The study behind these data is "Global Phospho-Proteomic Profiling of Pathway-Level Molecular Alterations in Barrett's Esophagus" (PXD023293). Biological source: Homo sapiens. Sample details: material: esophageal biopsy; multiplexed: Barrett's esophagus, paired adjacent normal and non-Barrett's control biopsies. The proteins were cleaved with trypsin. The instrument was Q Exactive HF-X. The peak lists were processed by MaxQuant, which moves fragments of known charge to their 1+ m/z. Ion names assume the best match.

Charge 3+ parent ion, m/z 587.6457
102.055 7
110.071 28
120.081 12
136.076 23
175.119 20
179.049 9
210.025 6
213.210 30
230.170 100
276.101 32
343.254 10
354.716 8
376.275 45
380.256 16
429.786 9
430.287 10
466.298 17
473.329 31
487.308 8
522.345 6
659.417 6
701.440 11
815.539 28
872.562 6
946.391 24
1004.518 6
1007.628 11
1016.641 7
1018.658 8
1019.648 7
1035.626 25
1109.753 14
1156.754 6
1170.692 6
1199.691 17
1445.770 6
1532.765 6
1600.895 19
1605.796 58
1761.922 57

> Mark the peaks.
179.049 → y1 +C(+57.02)
276.101 → y2 +P
946.391 → y7
343.254 → b1 +(+229.16)-L
815.539 → b3 +K(+229.16)D
872.562 → b4 +G
1035.626 → b5 +Y
1007.628 → a5
136.076 → imm. Y
230.170 → cleaved tag

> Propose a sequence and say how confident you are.
- (+229.16)-LK(+229.16)DGYYMRPC(+57.02) (0.99)

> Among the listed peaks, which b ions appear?
b1, b3, b4 and b5.

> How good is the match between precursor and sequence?
-0.1 ppm, based on a calculated m/z of 587.6458.

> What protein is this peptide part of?
4-trimethylaminobutyraldehyde dehydrogenase (ALDH9A1, P49189), residues 367 to 376.